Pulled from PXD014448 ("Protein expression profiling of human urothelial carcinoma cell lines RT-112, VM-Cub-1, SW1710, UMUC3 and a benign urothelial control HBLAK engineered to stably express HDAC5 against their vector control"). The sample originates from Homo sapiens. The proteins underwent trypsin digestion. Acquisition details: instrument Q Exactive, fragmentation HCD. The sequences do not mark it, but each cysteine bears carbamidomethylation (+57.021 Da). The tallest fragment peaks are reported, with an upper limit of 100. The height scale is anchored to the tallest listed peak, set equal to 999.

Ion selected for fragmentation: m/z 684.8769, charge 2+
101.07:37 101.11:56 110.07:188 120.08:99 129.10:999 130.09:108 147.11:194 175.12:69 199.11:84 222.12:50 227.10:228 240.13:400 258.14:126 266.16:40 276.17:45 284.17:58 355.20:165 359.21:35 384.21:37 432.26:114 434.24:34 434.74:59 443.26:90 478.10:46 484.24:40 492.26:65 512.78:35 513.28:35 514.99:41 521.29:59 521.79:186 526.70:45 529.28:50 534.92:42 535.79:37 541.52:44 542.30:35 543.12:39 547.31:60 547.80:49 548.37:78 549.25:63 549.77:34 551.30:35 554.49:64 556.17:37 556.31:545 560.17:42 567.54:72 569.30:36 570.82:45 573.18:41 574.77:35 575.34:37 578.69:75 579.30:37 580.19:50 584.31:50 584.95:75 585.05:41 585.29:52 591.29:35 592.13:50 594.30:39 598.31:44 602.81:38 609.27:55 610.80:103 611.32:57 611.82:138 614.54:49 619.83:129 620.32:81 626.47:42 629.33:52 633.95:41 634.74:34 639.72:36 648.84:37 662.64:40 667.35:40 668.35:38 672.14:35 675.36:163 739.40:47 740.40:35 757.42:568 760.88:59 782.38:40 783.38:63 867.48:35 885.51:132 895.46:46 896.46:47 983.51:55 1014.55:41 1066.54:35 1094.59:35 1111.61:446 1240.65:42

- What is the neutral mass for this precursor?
  (m/z − 1.00728) × 2 = 1367.739 Da.

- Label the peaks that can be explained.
  147.11 → y1 +K
432.26 → y3 +RE
757.42 → y6 +PID
885.51 → y7 +K
443.26 → y7²⁺
1014.55 → y8 +E
1111.61 → y9 +P
556.31 → y9²⁺
1240.65 → y10 +E
258.14 → b2 +KE
355.20 → b3 +P
484.24 → b4 +E
547.31 → b9²⁺
611.82 → b10²⁺ +E
129.10 → y1-H2O
130.09 → y1-NH3
739.40 → y6-H2O
740.40 → y6-NH3
434.74 → y7-NH3²⁺
1094.59 → y9-NH3
547.80 → y9-NH3²⁺
240.13 → b2-H2O
602.81 → b10-H2O²⁺
101.11 → a1
611.32 → int(PIDRE)

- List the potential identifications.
  1. KEPEKPIDREK [0.99]

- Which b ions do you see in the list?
  b2, b3, b4, b9 and b10.

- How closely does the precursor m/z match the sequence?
  We calculate m/z 684.8777, so the error is -1.2 ppm.